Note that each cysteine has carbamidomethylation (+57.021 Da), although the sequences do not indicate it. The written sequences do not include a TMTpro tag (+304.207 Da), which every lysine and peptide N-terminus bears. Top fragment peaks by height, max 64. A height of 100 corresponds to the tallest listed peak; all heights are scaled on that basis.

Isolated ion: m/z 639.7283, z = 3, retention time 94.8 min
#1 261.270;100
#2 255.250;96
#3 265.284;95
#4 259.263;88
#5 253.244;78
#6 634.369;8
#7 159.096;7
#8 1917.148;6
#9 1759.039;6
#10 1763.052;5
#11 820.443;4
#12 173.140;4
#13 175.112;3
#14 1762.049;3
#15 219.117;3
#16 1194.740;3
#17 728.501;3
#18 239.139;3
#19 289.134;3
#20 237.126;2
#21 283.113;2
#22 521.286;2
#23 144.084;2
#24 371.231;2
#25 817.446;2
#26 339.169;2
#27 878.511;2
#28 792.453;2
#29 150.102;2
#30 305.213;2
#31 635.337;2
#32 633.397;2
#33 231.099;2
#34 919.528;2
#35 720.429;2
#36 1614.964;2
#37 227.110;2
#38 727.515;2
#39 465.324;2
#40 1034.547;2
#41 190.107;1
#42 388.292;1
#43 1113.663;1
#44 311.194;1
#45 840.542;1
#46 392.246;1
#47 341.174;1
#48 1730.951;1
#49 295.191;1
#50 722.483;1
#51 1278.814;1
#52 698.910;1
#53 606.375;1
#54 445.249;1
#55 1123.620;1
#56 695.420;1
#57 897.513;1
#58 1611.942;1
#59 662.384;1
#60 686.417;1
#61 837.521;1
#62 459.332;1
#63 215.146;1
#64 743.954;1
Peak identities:
305.213 → whole tag
392.246 → b1
521.286 → b2
606.375 → a3
633.397 → y5-18^2
634.369 → b3
792.453 → a4
820.443 → b4
919.528 → b5
1034.547 → b6
1917.148 → parent
Possible peptides:
- SELWVDKK (prob. 0.90)
Modifications: only the fixed ones; Calculated monoisotopic mass: 1916.1553 Da; Intensity explained: 5%; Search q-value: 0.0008; Precursor neutral mass: 1916.163 Da

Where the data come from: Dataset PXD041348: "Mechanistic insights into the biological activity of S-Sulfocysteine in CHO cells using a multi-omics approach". Sample organism: Cricetulus griseus. The sample: run type: fraction series; strain: CHO-K1 GS; material: cells; extract: tryptic peptides, high pH reversed-phase fraction; fraction: fraction 3. The proteins had been digested by trypsin. Mass spectrometer: timsTOF Pro.